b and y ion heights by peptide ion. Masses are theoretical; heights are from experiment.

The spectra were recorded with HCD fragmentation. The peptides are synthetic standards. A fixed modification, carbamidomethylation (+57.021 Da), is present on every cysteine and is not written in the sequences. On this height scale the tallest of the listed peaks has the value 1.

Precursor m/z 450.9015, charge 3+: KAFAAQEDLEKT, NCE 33
418.245[1.00] (b4)
489.282[0.79] (b5)
248.160[0.57] (y2)
490.287[0.39] (y4)
605.314[0.28] (y5)
377.203[0.27] (y3)
347.208[0.21] (b3)
734.357[0.18] (y6)
120.066[0.17] (y1)
617.341[0.17] (b6)
861.410[0.08] (b8)
200.139[0.07] (b2)
245.647[0.06] (y4(2+))
862.415[0.05] (y7)
245.145[0.03] (b5(2+))
746.383[0.03] (b7)
309.174[0.01] (b6(2+))

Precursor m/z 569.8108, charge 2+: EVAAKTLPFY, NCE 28
182.081[1.00] (y1)
910.503[0.92] (y8)
426.202[0.78] (y3)
229.118[0.34] (b2)
329.150[0.29] (y2)
839.466[0.27] (y7)
768.429[0.22] (y6)
713.419[0.15] (b7)
957.540[0.12] (b9)
300.155[0.07] (b3)
539.286[0.06] (y4)
405.740[0.05] (b8(2+))
600.335[0.04] (b6)
810.472[0.03] (b8)
371.193[0.02] (b4)
455.755[0.02] (y8(2+))
499.287[0.02] (b5)

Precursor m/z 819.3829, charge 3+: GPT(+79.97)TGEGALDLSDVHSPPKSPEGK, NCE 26
1010.503[1.00] (y20(2+))
917.471[0.55] (y18(2+))
1061.027[0.48] (y21(2+))
839.462[0.39] (y8)
853.441[0.33] (y16(2+))
981.992[0.28] (y19(2+))
336.096[0.23] (b3)
796.899[0.23] (y15(2+))
888.960[0.18] (y17(2+))
739.386[0.17] (y14(2+))
581.814[0.16] (y11(2+))
926.494[0.14] (y9)
532.280[0.11] (y10(2+))
623.207[0.10] (b6)
809.343[0.10] (b16(2+))
155.081[0.09] (b2)
204.134[0.08] (y2)
437.143[0.08] (b4)
430.230[0.07] (y4)
682.844[0.07] (y13(2+))
517.262[0.06] (y5)
1127.007[0.06] (b22(2+))
639.328[0.05] (y12(2+))
1063.553[0.05] (y10)
765.827[0.04] (b15(2+))
1294.520[0.04] (b13)
420.235[0.03] (y8(2+))
494.165[0.03] (b5)
742.409[0.03] (y7)
1162.621[0.03] (y11)

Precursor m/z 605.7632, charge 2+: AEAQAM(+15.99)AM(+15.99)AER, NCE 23
505.723[1.00] (y9(2+))
201.087[0.31] (b2)
811.344[0.31] (y7)
470.205[0.24] (y8(2+))
400.183[0.18] (b4)
593.271[0.18] (y5)
740.307[0.17] (y6)
272.124[0.15] (b3)
375.199[0.12] (y3)
471.220[0.12] (b5)
175.119[0.08] (y1)
522.234[0.08] (y4)
939.402[0.08] (y8)
1010.439[0.08] (y9)
618.255[0.07] (b6)
304.162[0.06] (y2)
570.245[0.06] (y10(2+))
689.292[0.03] (b7)
836.328[0.03] (b8)
1036.407[0.03] (b10)
406.175[0.01] (y7(2+))
907.365[0.01] (b9)

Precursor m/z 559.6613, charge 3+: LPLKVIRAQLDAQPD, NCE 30
231.098[1.00] (y2)
723.943[0.42] (b13(2+))
659.914[0.23] (b12(2+))
624.395[0.15] (b11(2+))
211.144[0.07] (b2)
324.228[0.03] (b3)
452.323[0.03] (b4)
510.340[0.03] (b9(2+))
566.882[0.03] (b10(2+))
1318.821[0.03] (b12)
134.045[0.02] (y1)
551.392[0.02] (b5)

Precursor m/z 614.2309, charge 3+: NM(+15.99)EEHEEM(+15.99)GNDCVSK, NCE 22
790.304[1.00] (y13(2+))
779.335[0.31] (y7)
262.086[0.28] (b2)
725.782[0.19] (y12(2+))
234.145[0.17] (y2)
531.679[0.17] (b8(2+))
458.161[0.15] (b7(2+))
463.689[0.14] (y8(2+))
863.821[0.13] (y14(2+))
661.261[0.10] (y11(2+))
674.724[0.09] (b11(2+))
722.314[0.09] (y6)
926.371[0.08] (y8)
493.244[0.07] (y4)
560.190[0.06] (b9(2+))
617.211[0.06] (b10(2+))
147.113[0.05] (y1)
915.315[0.05] (b7)
754.740[0.04] (b12(2+))
333.213[0.03] (y3)
391.128[0.03] (b3)
528.210[0.03] (y9(2+))
592.732[0.03] (y10(2+))
786.272[0.03] (b6)
804.274[0.03] (b13(2+))
361.661[0.02] (y6(2+))
390.171[0.02] (y7(2+))
393.640[0.02] (b6(2+))
520.171[0.02] (b4)
657.230[0.02] (b5)

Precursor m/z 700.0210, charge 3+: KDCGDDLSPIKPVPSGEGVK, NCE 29
869.473[1.00] (y9)
673.352[0.56] (y7)
1101.488[0.38] (b10)
891.351[0.28] (b8)
985.480[0.20] (y19(2+))
499.287[0.15] (y10(2+))
691.235[0.13] (b6)
704.414[0.12] (y14(2+))
927.967[0.12] (y18(2+))
997.568[0.11] (y10)
147.113[0.10] (y1)
604.356[0.10] (y12(2+))
804.319[0.08] (b7)
303.203[0.07] (y3)
435.240[0.06] (y9(2+))
663.822[0.05] (b12(2+))
713.356[0.05] (b13(2+))
772.420[0.05] (y8)
926.941[0.05] (b18(2+))
1229.583[0.05] (b11)
244.129[0.04] (b2)
494.706[0.04] (b9(2+))
576.208[0.04] (b5)
847.952[0.04] (y17(2+))
976.475[0.04] (b19(2+))
1207.704[0.04] (y12)
446.179[0.03] (b8(2+))
647.872[0.03] (y13(2+))
761.927[0.03] (y15(2+))
246.181[0.02] (y2)
337.179[0.02] (y7(2+))
404.160[0.02] (b3)
489.267[0.02] (y5)
615.295[0.02] (b11(2+))
898.430[0.02] (b17(2+))
988.404[0.02] (b9)
833.909[0.01] (b16(2+))
1110.652[0.01] (y11)
1294.737[0.01] (y13)